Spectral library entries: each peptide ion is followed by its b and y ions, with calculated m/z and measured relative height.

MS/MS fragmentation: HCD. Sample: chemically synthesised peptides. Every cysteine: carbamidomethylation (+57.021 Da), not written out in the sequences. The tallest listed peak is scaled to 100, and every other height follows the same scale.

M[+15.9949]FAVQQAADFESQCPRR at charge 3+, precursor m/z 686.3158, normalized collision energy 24
  (295.11 | 31) b2
  (366.15 | 38) b3
  (402.20 | 2) y6++
  (465.22 | 12) b4
  (540.26 | 10) y8++
  (593.28 | 2) b5
  (597.77 | 2) y9++
  (633.29 | 10) y10++
  (668.81 | 23) y11++
  (732.84 | 33) y12++
  (796.87 | 81) y13++
  (846.40 | 87) y14++
  (881.92 | 100) y15++
  (955.45 | 13) y16++

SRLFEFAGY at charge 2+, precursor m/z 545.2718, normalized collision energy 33
  (182.08 | 100) y1
  (239.10 | 87) y2
  (244.14 | 4) b2
  (310.14 | 7) y3
  (317.17 | 3) b5++
  (357.22 | 3) b3
  (390.71 | 2) b6++
  (426.22 | 1) b7++
  (457.21 | 3) y4
  (504.29 | 9) b4
  (633.34 | 55) b5
  (780.40 | 61) b6
  (851.44 | 79) b7
  (908.46 | 69) b8

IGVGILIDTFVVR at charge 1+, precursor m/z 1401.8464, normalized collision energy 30
  (175.12 | 17) y1
  (274.19 | 3) y2
  (327.20 | 3) b4
  (373.26 | 3) y3
  (440.29 | 7) b5
  (520.32 | 5) y4
  (553.37 | 8) b6
  (621.37 | 100) y5
  (666.45 | 2) b7
  (736.40 | 4) y6
  (781.48 | 3) b8
  (849.48 | 2) y7
  (882.53 | 3) b9
  (1029.60 | 3) b10
  (1128.67 | 4) b11
  (1132.67 | 2) y10

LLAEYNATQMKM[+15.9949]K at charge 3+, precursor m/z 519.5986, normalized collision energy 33
  (147.11 | 15) y1
  (227.18 | 61) b2
  (294.15 | 25) y2
  (298.21 | 6) b3
  (391.70 | 3) y6++
  (422.24 | 16) y3
  (427.22 | 5) y7++
  (484.24 | 20) y8++
  (553.28 | 17) y4
  (565.77 | 64) y9++
  (630.29 | 26) y10++
  (665.81 | 100) y11++
  (681.34 | 13) y5
  (722.35 | 21) y12++
  (775.40 | 1) b7
  (782.39 | 34) y6
  (853.43 | 26) y7
  (967.47 | 24) y8
  (1130.53 | 16) y9
  (1259.58 | 2) y10